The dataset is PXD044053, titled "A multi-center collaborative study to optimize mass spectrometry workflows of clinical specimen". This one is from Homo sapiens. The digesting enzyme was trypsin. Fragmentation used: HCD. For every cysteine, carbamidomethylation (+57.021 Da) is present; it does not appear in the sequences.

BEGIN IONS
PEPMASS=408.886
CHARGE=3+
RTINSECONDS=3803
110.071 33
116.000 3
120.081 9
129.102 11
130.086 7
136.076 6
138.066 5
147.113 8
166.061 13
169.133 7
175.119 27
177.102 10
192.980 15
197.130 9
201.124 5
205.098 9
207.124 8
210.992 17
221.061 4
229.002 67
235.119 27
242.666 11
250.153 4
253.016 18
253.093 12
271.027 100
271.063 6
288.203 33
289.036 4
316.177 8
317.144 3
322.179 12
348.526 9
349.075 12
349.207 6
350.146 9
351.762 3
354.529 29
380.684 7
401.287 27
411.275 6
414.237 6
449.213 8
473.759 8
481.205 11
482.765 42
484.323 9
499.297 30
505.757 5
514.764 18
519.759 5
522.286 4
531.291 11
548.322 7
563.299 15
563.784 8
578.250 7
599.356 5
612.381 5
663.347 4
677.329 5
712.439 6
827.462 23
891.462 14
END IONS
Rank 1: VPHDLDM(ox)LLR
ID confidence: 99%
PTMs: oxidation on M7 | Formula: C53H89N15O16S | Calculated mass: 1223.6332 Da | Explained intensity: 38% | Bonds covered: 9 of 9 | Source protein: Phospholipid transfer protein (PLTP, P55058) | Residues: 295-304 | Organism: Homo sapiens | Stretches of unproven order: none
Identified fragments: 110.071 (imm(H)), 169.133 (a(2)), 175.119 (y(1)), 197.130 (b(2)), 288.203 (y(2)), 316.177 (b(3)-18), 350.146 (internal PHD), 401.287 (y(3)), 449.213 (b(4)), 481.205 (internal HDLD), 482.765 (y(8)-64(2+)), 484.323 (y(4)-64), 505.757 (y(8)-18(2+)), 514.764 (y(8)(2+)), 531.291 (y(4)-17), 548.322 (y(4)), 563.299 (y(9)(2+)), 599.356 (y(5)-64), 663.347 (y(5)), 677.329 (b(6)), 712.439 (y(6)-64), 827.462 (y(7)-64), 891.462 (y(7))